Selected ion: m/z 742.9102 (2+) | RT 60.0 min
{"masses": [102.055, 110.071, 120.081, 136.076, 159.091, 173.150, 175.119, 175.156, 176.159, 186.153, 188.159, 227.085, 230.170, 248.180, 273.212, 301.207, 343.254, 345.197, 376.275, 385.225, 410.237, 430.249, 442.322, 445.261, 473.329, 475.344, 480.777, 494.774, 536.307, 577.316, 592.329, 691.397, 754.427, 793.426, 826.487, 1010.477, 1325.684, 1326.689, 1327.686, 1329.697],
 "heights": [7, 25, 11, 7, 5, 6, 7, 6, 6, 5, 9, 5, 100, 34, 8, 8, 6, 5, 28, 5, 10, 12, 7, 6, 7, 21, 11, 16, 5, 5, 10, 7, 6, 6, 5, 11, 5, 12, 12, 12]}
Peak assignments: 376.275 y1 +K[TMT6plex]; 475.344 y2 +V; 301.207 b1 +[TMT6plex]-A; 430.249 b2 +E; 577.316 b3 +F; 1010.477 b7; 273.212 a1; 102.055 immonium E; 120.081 immonium F; 230.170 tag ion
Possible identities:
#1 [TMT6plex]-AEFGNFDVK[TMT6plex] (confidence 99%)
PTMs: a TMT 6/10/11-plex tag on the N-terminus and a TMT 6/10/11-plex tag on K9 | Chemical formula: C63[13C]8H107N13[15N]2O19 | Precursor mass error: -1.2 ppm | Intensity explained: 44% | Source protein: PHD finger protein 6 (PHF6, I3KM21) | Residues: 257-265 | Species: Oreochromis niloticus | Neutral mass: 1483.806 Da

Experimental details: Organism of origin: Oreochromis niloticus niloticus. The sample: fraction: 10. Digestion of the proteins employed trypsin. The fragmentation method was HCD, and the measurements were made on Q Exactive.